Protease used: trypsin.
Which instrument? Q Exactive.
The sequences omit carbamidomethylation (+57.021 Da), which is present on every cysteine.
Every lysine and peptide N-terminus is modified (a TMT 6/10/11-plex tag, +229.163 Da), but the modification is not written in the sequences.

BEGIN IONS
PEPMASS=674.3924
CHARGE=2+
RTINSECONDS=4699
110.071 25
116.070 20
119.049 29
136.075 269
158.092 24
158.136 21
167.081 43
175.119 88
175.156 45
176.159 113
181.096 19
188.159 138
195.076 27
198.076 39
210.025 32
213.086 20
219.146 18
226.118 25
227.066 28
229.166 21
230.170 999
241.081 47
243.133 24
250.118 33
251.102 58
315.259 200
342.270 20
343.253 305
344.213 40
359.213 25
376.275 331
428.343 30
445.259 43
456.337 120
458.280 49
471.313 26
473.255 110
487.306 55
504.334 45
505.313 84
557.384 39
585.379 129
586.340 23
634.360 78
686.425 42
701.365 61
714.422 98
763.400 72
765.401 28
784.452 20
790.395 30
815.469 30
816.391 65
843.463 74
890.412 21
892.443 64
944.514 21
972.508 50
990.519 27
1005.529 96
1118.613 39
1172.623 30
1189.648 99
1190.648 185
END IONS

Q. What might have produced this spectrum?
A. LLEEEEK (prob. 0.85); alternatively something unlisted (prob. 0.15)

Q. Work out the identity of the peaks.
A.
cleaved tag: 230.17
a1: 315.26
b1: 343.25
y1: 376.28
a2: 428.34
b2: 456.34
y2-18: 487.31
y2: 505.31
a3: 557.38
b3: 585.38
y3: 634.36
a4: 686.43
b4: 714.42
y4: 763.40
a5: 815.47
b5: 843.46
y5: 892.44
a6: 944.51
b6: 972.51
y6: 1005.53